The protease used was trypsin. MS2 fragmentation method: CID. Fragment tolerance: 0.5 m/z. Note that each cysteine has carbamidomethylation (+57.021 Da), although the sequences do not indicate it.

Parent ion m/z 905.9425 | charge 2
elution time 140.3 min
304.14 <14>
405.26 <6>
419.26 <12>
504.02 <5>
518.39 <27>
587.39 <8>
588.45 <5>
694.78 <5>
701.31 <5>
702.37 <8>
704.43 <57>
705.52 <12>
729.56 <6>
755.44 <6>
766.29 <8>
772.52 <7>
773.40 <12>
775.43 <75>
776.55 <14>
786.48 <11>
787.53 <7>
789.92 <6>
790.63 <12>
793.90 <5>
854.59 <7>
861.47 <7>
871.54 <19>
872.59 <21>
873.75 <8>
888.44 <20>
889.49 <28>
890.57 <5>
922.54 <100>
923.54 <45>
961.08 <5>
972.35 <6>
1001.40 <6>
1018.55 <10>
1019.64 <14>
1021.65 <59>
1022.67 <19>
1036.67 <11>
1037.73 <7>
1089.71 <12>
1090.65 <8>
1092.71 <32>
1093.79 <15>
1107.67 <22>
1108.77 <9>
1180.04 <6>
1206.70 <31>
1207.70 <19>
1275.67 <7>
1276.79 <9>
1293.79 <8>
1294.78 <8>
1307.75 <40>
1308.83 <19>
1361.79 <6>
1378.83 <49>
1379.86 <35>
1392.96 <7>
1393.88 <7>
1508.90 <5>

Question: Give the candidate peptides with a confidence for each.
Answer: FDGIATNAVFAWVDER
Probability correct: 99%

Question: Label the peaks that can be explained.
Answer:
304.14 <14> [y2]
405.26 <6> [a4]
419.26 <12> [y3]
504.02 <5> [?]
518.39 <27> [y4]
587.39 <8> [b6-H2O]
588.45 <5> [?]
694.78 <5> [?]
701.31 <5> [b7-H2O]
702.37 <8> [b7-NH3]
704.43 <57> [y5]
705.52 <12> [y5 isotope]
729.56 <6> [?]
755.44 <6> [?]
766.29 <8> [?]
772.52 <7> [b8-H2O]
773.40 <12> [b8-NH3]
775.43 <75> [y6]
776.55 <14> [y6 isotope]
786.48 <11> [?]
787.53 <7> [?]
789.92 <6> [?]
790.63 <12> [?]
793.90 <5> [?]
854.59 <7> [?]
861.47 <7> [a9]
871.54 <19> [b9-H2O]
872.59 <21> [b9-NH3]
873.75 <8> [b9-NH3 isotope]
888.44 <20> [?]
889.49 <28> [b9]
890.57 <5> [b9 isotope]
922.54 <100> [y7]
923.54 <45> [y7 isotope]
961.08 <5> [?]
972.35 <6> [?]
1001.40 <6> [?]
1018.55 <10> [b10-H2O]
1019.64 <14> [b10-NH3]
1021.65 <59> [y8]
1022.67 <19> [y8 isotope]
1036.67 <11> [b10]
1037.73 <7> [b10 isotope]
1089.71 <12> [b11-H2O]
1090.65 <8> [?]
1092.71 <32> [y9]
1093.79 <15> [y9 isotope]
1107.67 <22> [b11]
1108.77 <9> [b11 isotope]
1180.04 <6> [?]
1206.70 <31> [y10]
1207.70 <19> [y10 isotope]
1275.67 <7> [b12-H2O]
1276.79 <9> [b12-NH3]
1293.79 <8> [b12]
1294.78 <8> [b12 isotope]
1307.75 <40> [y11]
1308.83 <19> [y11 isotope]
1361.79 <6> [y12-NH3]
1378.83 <49> [y12]
1379.86 <35> [y12 isotope]
1392.96 <7> [b13]
1393.88 <7> [b13 isotope]
1508.90 <5> [?]

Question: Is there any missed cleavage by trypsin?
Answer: Zero.

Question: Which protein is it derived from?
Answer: Protein IolH (iolH, P42418), residues 255 to 270.

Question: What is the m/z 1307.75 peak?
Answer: m/z 1307.75 is identified as y11, representing the last 11 residues (TNAVFAWVDER), charge 1+.

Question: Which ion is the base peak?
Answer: The peak at m/z 922.54 is y7: the last 7 residues (FAWVDER), charge 1+.